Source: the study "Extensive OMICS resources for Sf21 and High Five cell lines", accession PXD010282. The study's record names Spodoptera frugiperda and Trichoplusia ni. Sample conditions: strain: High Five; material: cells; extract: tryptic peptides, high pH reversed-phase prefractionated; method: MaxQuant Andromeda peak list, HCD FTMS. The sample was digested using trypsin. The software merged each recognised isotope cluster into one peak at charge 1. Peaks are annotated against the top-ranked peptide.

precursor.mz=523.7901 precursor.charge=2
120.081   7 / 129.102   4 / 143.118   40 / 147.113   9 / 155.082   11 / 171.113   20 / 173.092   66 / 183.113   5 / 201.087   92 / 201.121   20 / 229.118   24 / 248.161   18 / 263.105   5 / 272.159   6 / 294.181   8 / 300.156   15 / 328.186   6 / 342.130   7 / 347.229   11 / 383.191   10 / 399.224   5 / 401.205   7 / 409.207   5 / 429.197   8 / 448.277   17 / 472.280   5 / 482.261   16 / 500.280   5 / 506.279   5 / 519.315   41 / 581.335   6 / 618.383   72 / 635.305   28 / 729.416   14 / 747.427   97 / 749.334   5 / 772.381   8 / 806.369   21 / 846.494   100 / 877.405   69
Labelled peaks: y8 = 846.494, y7 = 747.427, b2 = 201.087, y6 = 618.383, a2 = 173.092, y5 = 519.315, internal VA-CO = 143.118, internal EV = 229.118, internal VA = 171.113, y2 = 248.161, y4 = 448.277, b3 = 300.156, y7-H2O = 729.416, y3 = 347.229, y1 = 147.113, b4 = 429.197, a4 = 401.205, internal VEV = 328.186, a3 = 272.159, internal VEVA = 399.224, y1-H2O = 129.102
Call: AEVEVATVTK
Estimated confidence: near certain, 99%
Formula: C45H79N11O17; Monoisotopic mass: 1045.5655 Da; Precursor error: +0.1 ppm; Explained intensity: 73%; Backbone bonds with an ion: 8 of 9; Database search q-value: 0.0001